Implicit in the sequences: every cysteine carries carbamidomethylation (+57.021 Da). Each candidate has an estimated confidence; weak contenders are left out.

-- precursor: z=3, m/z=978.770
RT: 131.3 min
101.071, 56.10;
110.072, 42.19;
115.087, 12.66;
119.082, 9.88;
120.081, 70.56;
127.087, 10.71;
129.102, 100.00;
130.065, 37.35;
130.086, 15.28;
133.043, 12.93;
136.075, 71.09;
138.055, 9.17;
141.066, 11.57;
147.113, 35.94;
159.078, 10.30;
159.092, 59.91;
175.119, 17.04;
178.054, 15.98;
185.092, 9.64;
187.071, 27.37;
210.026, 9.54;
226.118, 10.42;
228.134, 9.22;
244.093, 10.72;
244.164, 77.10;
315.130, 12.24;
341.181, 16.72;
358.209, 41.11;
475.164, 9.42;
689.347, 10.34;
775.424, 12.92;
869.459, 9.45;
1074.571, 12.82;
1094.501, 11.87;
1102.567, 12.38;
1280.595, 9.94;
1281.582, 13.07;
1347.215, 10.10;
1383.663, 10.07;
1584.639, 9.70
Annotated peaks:
immonium Q: 101.071
immonium F: 120.081
y1-H2O: 129.102
y1-NH3: 130.086
immonium C(cam): 133.043
immonium Y: 136.075
y1: 147.113
a2: 159.078
immonium W: 159.092
b2: 187.071
int(DQ): 244.093
y2: 244.164
b3: 315.130
y3-NH3: 341.181
y3: 358.209
b4: 475.164
y10: 1094.501
y11: 1280.595
Candidate peptides:
1. ADQCYEDVRVSQTTWDSGFCAVNPK via the M+1 peak - 90%
Modifications: only the fixed ones | Elemental formula: C124H185N35O44S2 | Share of listed intensity explained: 68% | From protein: Coronin-1A (CORO1A, P31146) | Protein positions: 21-45 | Taxon: Homo sapiens

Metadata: Origin (species): Homo sapiens. Experimental condition: material: peripheral blood mononuclear cells; treatment: inflammatory stimulation; extract: cytoplasmic protein fraction; method: Q Exactive, shotgun LC-MS/MS. Digestion was done with trypsin. The experiment used HCD for fragmentation.